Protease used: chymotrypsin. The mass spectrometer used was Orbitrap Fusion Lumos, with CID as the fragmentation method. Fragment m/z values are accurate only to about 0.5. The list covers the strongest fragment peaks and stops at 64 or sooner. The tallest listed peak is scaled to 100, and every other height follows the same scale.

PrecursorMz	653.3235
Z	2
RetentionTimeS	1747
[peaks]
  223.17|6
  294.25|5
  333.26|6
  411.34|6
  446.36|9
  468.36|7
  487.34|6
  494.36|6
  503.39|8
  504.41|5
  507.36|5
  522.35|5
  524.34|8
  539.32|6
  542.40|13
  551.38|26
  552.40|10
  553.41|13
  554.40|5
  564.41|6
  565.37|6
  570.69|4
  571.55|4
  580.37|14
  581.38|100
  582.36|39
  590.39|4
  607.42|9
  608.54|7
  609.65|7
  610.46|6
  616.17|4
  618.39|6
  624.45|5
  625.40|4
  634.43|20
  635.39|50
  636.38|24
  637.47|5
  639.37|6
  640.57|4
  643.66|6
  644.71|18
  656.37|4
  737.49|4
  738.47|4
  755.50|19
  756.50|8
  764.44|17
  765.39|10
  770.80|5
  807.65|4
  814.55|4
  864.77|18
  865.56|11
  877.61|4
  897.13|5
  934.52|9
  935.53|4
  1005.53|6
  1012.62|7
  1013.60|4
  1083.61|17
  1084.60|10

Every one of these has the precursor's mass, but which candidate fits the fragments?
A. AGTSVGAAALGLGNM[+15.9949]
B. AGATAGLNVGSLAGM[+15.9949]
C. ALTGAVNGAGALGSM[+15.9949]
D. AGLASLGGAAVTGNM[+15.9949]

AGATAGLNVGSLAGM[+15.9949], listed as B. The matched b and y ions number 1 for A, 13 for B, 3 for C and 2 for D.

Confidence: very high, 99%
Ions assigned: y2 223.17, y3 294.25, b6-H2O 411.34, y5 494.36, b7-H2O 524.34, b7 542.40, y6 551.38, y6 isotope 552.40, b8-NH3 639.37, precursor-H2O++ 644.71, b8 656.37, b9-H2O 737.49, b9-NH3 738.47, b9 755.50, b9 isotope 756.50, y8 764.44, y8 isotope 765.39, y9 877.61, y10 934.52, y10 isotope 935.53, y11 1005.53, b12 1012.62, b12 isotope 1013.60, b13 1083.61, b13 isotope 1084.60